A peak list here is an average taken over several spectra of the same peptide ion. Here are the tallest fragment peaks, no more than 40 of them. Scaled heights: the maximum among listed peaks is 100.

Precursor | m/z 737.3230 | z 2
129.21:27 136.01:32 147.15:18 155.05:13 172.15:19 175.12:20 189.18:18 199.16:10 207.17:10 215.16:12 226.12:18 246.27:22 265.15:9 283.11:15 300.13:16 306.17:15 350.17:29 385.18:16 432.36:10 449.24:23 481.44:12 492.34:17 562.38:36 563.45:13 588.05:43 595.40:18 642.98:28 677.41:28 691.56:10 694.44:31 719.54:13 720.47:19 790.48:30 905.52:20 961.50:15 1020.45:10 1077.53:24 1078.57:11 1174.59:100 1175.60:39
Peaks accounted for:
175.12 → y1 +R
449.24 → y3 +C[Carbamidomethyl]N
562.38 → y4 +L
677.41 → y5 +D
790.48 → y6 +L
905.52 → y7 +D
1020.45 → y8 +D
1077.53 → y9 +G
1174.59 → y10 +P
588.05 → y10++
172.15 → b2 +GN
300.13 → b3 +Q
642.98 → y11-H2O++
155.05 → b2-NH3
283.11 → b3-NH3
563.45 → y4 13C
1078.57 → y9 13C
1175.60 → y10 13C
Top candidate: GNQPGDDLDLC[Carbamidomethyl]NR
Est. probability: 0.99
Modifications: carbamidomethylation on C11; Calculated monoisotopic mass: 1472.6314 Da; Explained intensity: 56%; Cleavages seen: 10 of 12; Order not shown by the fragments: G1-N2, C11-N12

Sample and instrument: The biological source of the sample is Zea mays. Ion dissociation was performed by HCD. Fragments were measured at unit resolution, so match them within 0.5 m/z.